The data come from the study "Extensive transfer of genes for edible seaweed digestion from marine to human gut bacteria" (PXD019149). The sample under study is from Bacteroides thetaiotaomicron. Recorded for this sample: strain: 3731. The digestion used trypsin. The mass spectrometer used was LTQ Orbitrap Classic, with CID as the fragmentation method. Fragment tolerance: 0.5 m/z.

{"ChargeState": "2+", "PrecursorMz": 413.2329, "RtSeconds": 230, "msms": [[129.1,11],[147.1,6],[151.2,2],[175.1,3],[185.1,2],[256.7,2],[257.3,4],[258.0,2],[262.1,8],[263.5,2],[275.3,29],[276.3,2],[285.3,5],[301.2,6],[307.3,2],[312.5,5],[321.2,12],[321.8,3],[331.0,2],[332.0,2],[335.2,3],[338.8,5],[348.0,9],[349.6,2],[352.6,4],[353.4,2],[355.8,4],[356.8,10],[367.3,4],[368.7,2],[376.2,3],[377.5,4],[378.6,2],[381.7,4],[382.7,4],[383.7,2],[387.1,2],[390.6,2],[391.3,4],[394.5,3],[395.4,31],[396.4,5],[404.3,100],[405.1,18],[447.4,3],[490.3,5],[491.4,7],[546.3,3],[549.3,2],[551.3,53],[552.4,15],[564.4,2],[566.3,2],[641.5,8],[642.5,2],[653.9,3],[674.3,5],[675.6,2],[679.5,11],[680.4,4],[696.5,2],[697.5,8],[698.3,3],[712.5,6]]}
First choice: IAGHGDKK (prob. 99%)
Elemental formula: C35H60N12O11
Theoretical neutral mass: 824.4505 Da
Species: Bacteroides thetaiotaomicron
Measured neutral mass: 824.451 Da
Interpreted peaks: {"129.1": "y1-H2O", "147.1": "y1", "257.3": "y2-H2O", "275.3": "y2", "321.2": "y6^2", "348.0": "y7-H2O^2", "356.8": "y7^2", "404.3": "precursor-H2O^2", "447.4": "y4", "551.3": "b6", "552.4": "b6+i", "641.5": "y6", "642.5": "y6+i", "679.5": "b7", "680.4": "b7+i", "712.5": "y7"}